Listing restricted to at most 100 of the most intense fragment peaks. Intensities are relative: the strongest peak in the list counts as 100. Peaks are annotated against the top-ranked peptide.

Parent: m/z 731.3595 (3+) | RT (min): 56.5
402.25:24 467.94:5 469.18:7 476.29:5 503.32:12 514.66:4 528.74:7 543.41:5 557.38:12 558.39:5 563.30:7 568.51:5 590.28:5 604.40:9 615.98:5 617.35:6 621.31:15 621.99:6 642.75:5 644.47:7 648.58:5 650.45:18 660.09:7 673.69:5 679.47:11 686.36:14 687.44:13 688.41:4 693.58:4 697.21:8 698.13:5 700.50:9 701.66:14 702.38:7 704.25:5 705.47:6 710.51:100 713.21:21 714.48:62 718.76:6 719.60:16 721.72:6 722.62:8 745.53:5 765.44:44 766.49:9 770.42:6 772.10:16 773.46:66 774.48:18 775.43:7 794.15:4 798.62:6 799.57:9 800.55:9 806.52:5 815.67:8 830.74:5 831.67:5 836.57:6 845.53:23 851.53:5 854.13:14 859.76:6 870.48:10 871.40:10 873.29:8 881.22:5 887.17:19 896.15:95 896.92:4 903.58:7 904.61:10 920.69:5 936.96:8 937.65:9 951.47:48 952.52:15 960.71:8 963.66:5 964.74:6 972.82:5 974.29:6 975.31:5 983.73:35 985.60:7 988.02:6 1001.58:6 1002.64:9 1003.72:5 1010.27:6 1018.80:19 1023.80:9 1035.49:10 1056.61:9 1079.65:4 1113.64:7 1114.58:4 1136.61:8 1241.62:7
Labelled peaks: 710.51 y13++, 896.15 b16++, 773.46 b7, 714.48 b13++, 951.47 y8, 765.44 y7, 402.25 y4, 845.53 b15++, 1018.80 y18++, 887.17 b16-H2O++, 774.48 b7 isotope, 650.45 y6, 772.10 b14++, 952.52 y8 isotope, 621.31 b12++, 503.32 y5, 557.38 b11++, 679.47 y18+++, 870.48 b8, 1023.80 b19++, 766.49 y7 isotope, 1056.61 b10, 604.40 y11++, 936.96 y17++, 873.29 y16++, 1136.61 y10, 1113.64 b11, 1241.62 b12, 985.60 b9, 563.30 b5, 988.02 b18++, 1114.58 b11 isotope
Peptide call: GVYKDPLPDAGQWDFTPSAK (confident)
Mods: none
Precursor mass error: -0.9 ppm
Explained intensity: 59%
Cleavages seen: 16 of 19
Neutral mass: 2191.057 Da

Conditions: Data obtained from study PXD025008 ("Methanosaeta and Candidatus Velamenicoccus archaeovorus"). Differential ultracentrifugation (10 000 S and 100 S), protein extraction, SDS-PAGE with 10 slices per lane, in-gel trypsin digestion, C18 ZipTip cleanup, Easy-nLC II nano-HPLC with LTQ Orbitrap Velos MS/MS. Proteolytic enzyme: trypsin. The peptide ions were fragmented by CID; the mass spectrometer was LTQ Orbitrap Velos. Expect fragment mass errors of up to 0.5 m/z.